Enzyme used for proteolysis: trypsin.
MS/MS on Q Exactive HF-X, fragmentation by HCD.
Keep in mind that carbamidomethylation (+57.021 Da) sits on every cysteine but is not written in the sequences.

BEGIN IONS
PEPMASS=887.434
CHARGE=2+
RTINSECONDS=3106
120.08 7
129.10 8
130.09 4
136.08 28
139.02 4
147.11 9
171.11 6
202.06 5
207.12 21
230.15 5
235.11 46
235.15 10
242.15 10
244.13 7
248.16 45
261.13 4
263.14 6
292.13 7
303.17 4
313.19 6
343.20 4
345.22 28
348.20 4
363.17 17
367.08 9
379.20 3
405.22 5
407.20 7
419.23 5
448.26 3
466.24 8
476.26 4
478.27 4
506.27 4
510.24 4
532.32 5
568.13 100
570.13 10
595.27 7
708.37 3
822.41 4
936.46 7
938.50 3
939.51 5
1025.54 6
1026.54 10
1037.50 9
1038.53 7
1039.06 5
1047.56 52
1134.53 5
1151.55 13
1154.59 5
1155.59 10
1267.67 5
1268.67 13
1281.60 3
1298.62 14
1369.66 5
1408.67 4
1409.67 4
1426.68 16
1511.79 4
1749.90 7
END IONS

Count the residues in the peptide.
The peptide is 15 residues long.

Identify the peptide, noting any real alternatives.
YAIGAFNTNNLEW[Dioxidation]TK
Reliability: probable, 90%

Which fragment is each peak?
147.11 = y1; 248.16 = y2; 466.24 = y3; 708.37 = y5; 822.41 = y6; 936.46 = y7; 1037.50 = y8; 1151.55 = y9; 1298.62 = y10; 1369.66 = y11; 1426.68 = y12; 235.11 = b2; 348.20 = b3; 405.22 = b4; 476.26 = b5; 129.10 = y1-H2O; 130.09 = y1-NH3; 230.15 = y2-H2O; 1134.53 = y9-NH3; 1281.60 = y10-NH3; 1408.67 = y12-H2O; 207.12 = a2; 448.26 = a5; 242.15 = internal-AIG; 313.19 = internal-AIGA; 363.17 = internal-FNT; 120.08 = imm F; 136.08 = imm Y; 1409.67 = y12-H2O isotope

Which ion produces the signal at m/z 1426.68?
The annotation at m/z 1426.68 is y12, which stands for the last 12 residues (GAFNTNNLEWTK), charge 1+.

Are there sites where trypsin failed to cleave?
No.

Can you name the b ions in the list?
b2, b3, b4 and b5.